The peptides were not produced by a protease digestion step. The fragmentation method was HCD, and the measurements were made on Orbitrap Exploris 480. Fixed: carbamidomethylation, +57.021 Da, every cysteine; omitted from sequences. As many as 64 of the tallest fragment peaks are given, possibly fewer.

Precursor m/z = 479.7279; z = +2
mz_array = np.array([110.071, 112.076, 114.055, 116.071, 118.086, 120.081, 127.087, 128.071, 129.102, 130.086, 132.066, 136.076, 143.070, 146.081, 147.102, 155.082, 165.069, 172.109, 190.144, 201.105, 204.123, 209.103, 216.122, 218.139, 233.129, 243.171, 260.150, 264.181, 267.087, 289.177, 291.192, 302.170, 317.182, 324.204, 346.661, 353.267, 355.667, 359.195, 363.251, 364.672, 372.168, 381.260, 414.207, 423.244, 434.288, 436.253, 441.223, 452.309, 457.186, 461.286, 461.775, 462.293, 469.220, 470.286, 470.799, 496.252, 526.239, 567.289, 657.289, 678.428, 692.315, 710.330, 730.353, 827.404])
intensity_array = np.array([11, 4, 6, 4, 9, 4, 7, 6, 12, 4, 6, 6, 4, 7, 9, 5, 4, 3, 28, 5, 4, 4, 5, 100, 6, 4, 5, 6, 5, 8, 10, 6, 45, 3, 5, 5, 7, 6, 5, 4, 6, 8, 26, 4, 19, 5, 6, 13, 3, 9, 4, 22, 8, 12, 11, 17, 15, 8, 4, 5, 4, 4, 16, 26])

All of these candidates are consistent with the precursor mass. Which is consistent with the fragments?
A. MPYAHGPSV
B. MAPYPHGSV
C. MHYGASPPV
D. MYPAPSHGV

The answer is MPYAHGPSV, option A. Looking at matched b and y ions, we get 9 for A, 4 for B, 3 for C and 5 for D.

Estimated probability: 0.99
Interpreted peaks: 110.071 = immonium H; 118.086 = y1; 136.076 = immonium Y; 201.105 = a2; 302.170 = y3; 359.195 = y4; 372.168 = int(YAH); 414.207 = y8²⁺; 469.220 = int(PYAH); 496.252 = y5; 526.239 = int(PYAHG); 567.289 = y6; 657.289 = b6; 730.353 = y7; 827.404 = y8